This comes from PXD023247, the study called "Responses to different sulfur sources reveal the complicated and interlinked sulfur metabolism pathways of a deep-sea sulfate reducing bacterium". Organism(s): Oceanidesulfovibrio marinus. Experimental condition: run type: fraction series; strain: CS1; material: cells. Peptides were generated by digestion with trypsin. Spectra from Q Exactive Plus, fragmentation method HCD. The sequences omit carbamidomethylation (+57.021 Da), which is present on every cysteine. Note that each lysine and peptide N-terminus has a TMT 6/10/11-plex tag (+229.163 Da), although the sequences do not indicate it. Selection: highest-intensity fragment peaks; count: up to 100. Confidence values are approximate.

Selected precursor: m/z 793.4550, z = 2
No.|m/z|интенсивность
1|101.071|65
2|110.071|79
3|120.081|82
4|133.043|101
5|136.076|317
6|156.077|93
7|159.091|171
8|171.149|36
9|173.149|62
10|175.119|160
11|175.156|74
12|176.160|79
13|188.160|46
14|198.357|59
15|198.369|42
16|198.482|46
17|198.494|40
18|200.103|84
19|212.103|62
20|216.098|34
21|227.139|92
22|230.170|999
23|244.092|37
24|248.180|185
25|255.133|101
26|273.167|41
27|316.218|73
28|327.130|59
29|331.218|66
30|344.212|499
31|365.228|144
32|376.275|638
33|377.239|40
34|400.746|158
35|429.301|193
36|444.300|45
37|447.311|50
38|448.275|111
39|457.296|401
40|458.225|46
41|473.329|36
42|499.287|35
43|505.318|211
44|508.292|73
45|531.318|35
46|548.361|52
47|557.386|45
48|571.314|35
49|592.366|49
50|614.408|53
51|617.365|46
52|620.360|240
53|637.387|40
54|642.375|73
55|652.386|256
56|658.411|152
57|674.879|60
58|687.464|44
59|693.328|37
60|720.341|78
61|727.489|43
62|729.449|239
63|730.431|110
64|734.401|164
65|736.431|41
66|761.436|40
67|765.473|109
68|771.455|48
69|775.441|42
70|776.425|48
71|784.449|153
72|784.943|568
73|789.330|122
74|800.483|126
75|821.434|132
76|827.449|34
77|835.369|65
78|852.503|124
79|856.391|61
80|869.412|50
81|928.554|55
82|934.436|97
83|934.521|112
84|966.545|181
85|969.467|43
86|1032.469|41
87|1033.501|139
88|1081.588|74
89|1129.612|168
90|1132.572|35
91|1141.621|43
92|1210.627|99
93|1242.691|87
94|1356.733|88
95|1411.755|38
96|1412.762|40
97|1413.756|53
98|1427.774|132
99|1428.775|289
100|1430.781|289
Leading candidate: NLYNSLFEK (very high, 99%)
Formula: C68[13C]8H118N14[15N]2O20; Bond coverage: 8 of 8; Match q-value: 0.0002; Residues the ladder does not order: none
Annotated peaks: {"immonium F": 120.08, "immonium Y": 136.08, "tag ion": 230.17, "a(1)": 316.22, "b(1)": 344.21, "y(1)": 376.28, "a(2)": 429.30, "b(2)": 457.30, "y(2)": 505.32, "a(3)": 592.37, "b(3)": 620.36, "y(3)": 652.39, "b(4)": 734.40, "y(4)": 765.47, "parent-18^2": 784.45, "parent-17^2": 784.94, "b(5)": 821.43, "y(5)": 852.50, "b(6)": 934.52, "y(6)": 966.55, "b(7)": 1081.59, "y(7)": 1129.61, "b(8)": 1210.63, "y(8)": 1242.69}